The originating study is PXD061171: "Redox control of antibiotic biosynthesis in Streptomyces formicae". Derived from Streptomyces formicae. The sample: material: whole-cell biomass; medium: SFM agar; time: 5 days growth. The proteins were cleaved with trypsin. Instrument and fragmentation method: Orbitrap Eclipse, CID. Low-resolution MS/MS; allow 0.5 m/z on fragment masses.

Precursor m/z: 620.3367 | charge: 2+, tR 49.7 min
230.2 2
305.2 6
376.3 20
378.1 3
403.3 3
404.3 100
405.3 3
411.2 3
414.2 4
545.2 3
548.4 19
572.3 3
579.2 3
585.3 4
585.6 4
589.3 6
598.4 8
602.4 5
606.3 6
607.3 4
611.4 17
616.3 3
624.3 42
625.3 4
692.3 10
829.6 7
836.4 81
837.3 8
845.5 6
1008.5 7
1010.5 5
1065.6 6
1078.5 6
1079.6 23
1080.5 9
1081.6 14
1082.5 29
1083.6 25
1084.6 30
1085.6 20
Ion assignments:
m/z 624.3: y6
m/z 836.4: y8
m/z 404.3: b1
m/z 616.3: b3
m/z 845.5: b6
m/z 1008.5: b7
m/z 1065.6: b8
m/z 378.1: y3-17
m/z 606.3: y6-18
m/z 598.4: b3-18
m/z 376.3: a1
m/z 611.4: parent-18(2+)
m/z 405.3: b1 M+1
m/z 625.3: y6 M+1
m/z 837.3: y8 M+1
Suggested sequence: (+304.21)-VPDATGYGR, confident
PTMs: a TMTpro tag on the N-terminus
Elemental formula: C48[13C]7H87N13[15N]2O17
Error: +0.7 ppm
Matched intensity: 56%
Backbone bonds with an ion: 5 of 8
Protein match: Bifunctional protein GlmU (glmU, A0A291Q9N7)
Taxon: Streptomyces formicae
Measured neutral mass: 1238.659 Da